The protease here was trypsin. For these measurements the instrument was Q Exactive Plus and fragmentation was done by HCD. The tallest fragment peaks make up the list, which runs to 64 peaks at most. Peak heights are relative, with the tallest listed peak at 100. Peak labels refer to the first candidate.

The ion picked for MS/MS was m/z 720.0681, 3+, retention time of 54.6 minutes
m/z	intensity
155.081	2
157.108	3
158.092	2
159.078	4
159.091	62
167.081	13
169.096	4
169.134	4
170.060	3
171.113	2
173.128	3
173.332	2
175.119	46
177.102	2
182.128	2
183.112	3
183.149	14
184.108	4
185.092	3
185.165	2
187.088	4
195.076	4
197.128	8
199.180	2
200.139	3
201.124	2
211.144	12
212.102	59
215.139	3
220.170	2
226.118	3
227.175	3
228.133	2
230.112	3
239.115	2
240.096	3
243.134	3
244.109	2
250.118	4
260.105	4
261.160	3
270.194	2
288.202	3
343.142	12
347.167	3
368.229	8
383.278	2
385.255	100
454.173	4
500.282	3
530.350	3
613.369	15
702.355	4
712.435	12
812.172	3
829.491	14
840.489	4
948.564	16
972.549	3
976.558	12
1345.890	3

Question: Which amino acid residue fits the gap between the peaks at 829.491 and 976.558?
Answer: The peaks are 147.067 apart, matching phenylalanine (F) with residue mass 147.068.

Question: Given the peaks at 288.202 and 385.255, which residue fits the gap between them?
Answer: With a residue mass of 97.053, proline (P) matches the gap of 97.053.

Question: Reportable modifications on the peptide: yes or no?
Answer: No reportable modification.

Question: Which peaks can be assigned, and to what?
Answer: y1 +R = 175.119; y2 +L = 288.202; y3 +P = 385.255; y4 +D = 500.282; y5 +L = 613.369; y6 +V = 712.435; y7 +Q = 840.489; b2 +RI = 270.194; b3 +L = 383.278; b4 +F = 530.350; b7 +LEG = 829.491; b8 +F = 976.558; y1-H2O = 157.108; y1-NH3 = 158.092; y3-NH3 = 368.229; a8 = 948.564; internal-PL-CO = 183.149; internal-PN-CO = 184.108; internal-IL-CO = 199.180; internal-QV-CO = 200.139; internal-PL = 211.144; internal-PN = 212.102; internal-LE-CO = 215.139; internal-IL = 227.175; internal-QV = 228.133; internal-LE = 243.134; internal-MQ = 260.105; internal-LF = 261.160; internal-PNM = 343.142

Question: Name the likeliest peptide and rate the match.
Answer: RILFLEGFPNMQVLDPLR
P(correct): 99%

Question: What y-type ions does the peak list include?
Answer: y1, y2, y3, y4, y5, y6 and y7.

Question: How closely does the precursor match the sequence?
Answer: Theoretical m/z = 720.0662, thus error = +2.6 ppm.

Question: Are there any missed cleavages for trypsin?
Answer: The count is 1, after R1.